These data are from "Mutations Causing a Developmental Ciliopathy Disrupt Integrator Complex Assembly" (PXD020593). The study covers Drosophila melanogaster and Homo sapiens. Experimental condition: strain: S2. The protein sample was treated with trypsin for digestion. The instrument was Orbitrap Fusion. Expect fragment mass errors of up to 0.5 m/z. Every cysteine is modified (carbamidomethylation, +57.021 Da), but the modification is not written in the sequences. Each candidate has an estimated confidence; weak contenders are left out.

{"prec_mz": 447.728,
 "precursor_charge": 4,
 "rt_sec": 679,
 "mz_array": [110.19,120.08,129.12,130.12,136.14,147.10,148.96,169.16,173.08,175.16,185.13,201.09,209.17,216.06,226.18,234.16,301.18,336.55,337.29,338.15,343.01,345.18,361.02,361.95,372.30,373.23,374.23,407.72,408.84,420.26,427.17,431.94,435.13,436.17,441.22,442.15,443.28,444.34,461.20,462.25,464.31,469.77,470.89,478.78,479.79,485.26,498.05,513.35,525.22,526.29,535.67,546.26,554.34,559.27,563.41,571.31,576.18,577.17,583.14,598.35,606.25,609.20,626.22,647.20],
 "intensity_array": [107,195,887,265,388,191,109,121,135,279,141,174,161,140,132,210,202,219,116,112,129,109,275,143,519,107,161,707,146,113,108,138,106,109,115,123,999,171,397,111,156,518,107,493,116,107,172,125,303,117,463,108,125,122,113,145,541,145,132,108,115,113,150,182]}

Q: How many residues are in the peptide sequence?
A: 19 residues long.

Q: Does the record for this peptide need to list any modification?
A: No modification to report.

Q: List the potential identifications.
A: HAALAHAAAAANAADSAQR
Confidence: 99%
Runners-up: n/a

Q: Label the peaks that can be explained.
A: {"y1": 175.16, "y3": 374.23, "y4": 461.20, "y5": 576.18, "y6": 647.20, "b2": 209.17, "b5": 464.31, "b8++": 372.30, "b9++": 407.72, "b11++": 478.78, "b12++": 535.67, "b13++": 571.31, "b11-H2O++": 469.77, "y5-NH3 or y12++": 559.27, "y4 iso1": 462.25, "y5 iso1": 577.17}

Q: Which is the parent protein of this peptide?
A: Uncharacterized protein, isoform I (Dmel\CG43736, M9PGK3, Drosophila melanogaster), residues 1221 to 1239 (not unique: other genes encoding it, 3).

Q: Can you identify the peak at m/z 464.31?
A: At m/z 464.31 the ion is b5, which denotes the first 5 residues (HAALA), charge 1+.

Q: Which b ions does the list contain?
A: b2, b5, b8, b9, b11, b12 and b13.